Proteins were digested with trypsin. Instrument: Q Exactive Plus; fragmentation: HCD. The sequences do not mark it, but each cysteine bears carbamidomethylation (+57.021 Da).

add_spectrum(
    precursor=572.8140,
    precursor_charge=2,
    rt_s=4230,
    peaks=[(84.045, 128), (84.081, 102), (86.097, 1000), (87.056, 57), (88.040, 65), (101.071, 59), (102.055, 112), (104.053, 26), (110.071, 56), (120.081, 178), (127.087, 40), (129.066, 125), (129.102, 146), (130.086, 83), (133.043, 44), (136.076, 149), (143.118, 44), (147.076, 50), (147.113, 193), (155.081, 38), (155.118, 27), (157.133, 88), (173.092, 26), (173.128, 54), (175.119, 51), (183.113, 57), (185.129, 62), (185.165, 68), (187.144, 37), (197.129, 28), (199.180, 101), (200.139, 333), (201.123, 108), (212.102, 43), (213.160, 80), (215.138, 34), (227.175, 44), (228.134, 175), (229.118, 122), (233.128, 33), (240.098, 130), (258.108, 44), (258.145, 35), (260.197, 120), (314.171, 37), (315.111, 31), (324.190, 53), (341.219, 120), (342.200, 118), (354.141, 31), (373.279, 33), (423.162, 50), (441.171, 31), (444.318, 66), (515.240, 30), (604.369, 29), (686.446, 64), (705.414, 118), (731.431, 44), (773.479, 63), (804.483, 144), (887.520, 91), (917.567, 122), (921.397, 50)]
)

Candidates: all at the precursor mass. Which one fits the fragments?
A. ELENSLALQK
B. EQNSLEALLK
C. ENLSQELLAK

Best fit: B
Match counts for b and y ions: 1 for A, 8 for B and 2 for C.

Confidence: firm, 99%
Peaks accounted for: 84.05 imm E-H2O | 84.08 imm K-NH3 | 86.10 imm L/I | 87.06 imm N | 101.07 imm Q | 102.06 a1 | 129.10 y1-H2O | 130.09 y1-NH3 | 147.11 y1 | 240.10 b2-H2O | 258.11 b2 | 260.20 y2 | 314.17 int LEA | 354.14 b3-H2O | 373.28 y3 | 441.17 b4-H2O | 444.32 y4 | 686.45 y6 | 773.48 y7 | 887.52 y8